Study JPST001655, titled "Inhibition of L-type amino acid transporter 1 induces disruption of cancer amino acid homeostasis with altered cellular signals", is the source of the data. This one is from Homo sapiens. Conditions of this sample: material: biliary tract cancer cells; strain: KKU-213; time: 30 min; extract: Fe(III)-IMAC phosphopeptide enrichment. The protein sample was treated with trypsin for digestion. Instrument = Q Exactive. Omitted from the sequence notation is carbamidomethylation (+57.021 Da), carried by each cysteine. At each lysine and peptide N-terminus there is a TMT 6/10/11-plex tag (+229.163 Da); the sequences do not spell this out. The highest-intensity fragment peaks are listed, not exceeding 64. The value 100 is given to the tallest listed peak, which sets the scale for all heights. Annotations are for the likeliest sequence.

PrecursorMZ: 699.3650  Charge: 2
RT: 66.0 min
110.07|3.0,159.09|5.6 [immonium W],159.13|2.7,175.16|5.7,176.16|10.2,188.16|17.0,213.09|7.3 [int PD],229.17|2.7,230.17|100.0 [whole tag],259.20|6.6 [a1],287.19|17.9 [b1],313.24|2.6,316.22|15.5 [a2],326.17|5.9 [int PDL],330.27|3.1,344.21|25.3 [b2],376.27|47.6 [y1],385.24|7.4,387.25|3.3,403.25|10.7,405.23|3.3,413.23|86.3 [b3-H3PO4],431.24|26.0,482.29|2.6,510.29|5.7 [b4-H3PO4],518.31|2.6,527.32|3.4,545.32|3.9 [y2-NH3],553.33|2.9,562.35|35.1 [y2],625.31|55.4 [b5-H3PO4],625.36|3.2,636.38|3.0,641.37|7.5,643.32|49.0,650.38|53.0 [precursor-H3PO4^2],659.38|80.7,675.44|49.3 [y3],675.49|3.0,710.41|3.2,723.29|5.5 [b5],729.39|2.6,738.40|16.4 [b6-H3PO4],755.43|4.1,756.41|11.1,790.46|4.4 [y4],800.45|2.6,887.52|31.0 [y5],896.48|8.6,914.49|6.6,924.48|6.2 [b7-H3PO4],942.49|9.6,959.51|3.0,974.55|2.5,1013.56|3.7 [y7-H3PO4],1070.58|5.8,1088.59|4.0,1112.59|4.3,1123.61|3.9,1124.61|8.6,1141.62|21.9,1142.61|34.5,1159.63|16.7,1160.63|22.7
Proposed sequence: GGS[Phospho]PDLWK - 99%
Molecular formula: C55[13C]8H99N12[15N]2O19P | Calculated mass: 1396.7158 Da | Explained intensity: 58% | Bonds covered: 7 of 7 | Protein: Chromosome alignment-maintaining phosphoprotein 1 (CHAMP1, Q96JM3) | Location: 474-481 | Organism: Homo sapiens